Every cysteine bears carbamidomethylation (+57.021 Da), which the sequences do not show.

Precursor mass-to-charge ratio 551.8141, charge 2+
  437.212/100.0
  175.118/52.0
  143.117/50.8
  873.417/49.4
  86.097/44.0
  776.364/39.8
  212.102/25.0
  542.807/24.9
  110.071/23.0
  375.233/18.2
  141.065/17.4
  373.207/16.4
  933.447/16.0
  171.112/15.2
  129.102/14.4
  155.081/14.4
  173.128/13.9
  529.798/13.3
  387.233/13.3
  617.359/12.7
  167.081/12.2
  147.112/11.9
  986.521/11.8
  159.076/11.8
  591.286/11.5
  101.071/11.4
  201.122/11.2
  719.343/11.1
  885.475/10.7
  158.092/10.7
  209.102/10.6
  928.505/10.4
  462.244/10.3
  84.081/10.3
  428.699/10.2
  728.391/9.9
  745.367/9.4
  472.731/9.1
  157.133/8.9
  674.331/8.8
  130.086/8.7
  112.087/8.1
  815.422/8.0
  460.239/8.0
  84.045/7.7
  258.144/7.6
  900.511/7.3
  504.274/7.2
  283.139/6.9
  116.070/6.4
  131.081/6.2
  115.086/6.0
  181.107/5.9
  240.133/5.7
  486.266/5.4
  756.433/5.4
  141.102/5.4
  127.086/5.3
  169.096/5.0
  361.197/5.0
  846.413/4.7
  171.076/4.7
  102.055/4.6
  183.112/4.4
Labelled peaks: 84.045 = E-18 immonium, 86.097 = L/I immonium, 102.055 = E immonium, 112.087 = R-17 immonium, 158.092 = y1-17, 173.128 = a2, 175.118 = y1, 183.112 = b2-18, 201.122 = b2, 375.233 = y3, 387.233 = y6^2, 486.266 = b4, 504.274 = y4, 542.807 = parent-18^2, 617.359 = y5, 728.391 = b6, 756.433 = y6-17, 815.422 = b7, 885.475 = y7-17, 900.511 = a8, 928.505 = b8, 986.521 = y8-17
Putative IDs:
* VTERLESLR: firm
Modifications: none
Molecular formula: C46H83N15O16
Monoisotopic mass: 1101.6142 Da
Precursor error: -0.5 ppm
Intensity explained: 32%
Cleavages seen: 7 of 8
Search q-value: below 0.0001
Precursor neutral mass: 1101.614 Da

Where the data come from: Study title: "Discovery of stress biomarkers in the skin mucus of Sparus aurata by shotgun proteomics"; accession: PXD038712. The sample derives from Sparus aurata. Peptides were produced with trypsin as the protease. These spectra were measured on Q Exactive.